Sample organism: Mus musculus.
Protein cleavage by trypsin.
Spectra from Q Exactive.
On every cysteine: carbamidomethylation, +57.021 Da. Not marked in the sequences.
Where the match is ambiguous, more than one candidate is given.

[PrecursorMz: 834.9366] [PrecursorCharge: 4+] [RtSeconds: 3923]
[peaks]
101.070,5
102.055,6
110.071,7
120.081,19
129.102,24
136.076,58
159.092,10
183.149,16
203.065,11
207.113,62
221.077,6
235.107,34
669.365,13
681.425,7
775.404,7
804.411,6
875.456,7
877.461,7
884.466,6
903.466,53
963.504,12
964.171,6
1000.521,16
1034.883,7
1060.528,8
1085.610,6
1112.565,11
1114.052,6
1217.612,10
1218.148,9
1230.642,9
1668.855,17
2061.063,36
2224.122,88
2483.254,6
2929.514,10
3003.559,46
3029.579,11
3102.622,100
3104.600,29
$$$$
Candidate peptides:
#1 AYVDARVQPIYGGTNEIMKELIARQIVSDS: 90%
Modified residues: none | Elemental formula: C146H238N40O47S | Calculated monoisotopic mass: 3335.7184 Da | Intensity explained: 74% | Neutral mass: 3335.717 Da
Interpreted peaks: immonium Q (101.070) | immonium E (102.055) | immonium Y (136.076) | y2-H2O (203.065) | a2 (207.113) | y2 (221.077) | b2 (235.107) | b7 (775.404) | y7 (804.411) | y8 (875.456) | b8 (903.466) | y26+++ (963.504) | b9 (1000.521) | y28+++ (1034.883) | y20++ (1112.565) | parent++ (1668.855) | y19 (2061.063) | y20 (2224.122) | y27 (3003.559) | b27 (3029.579) | y28 (3102.622)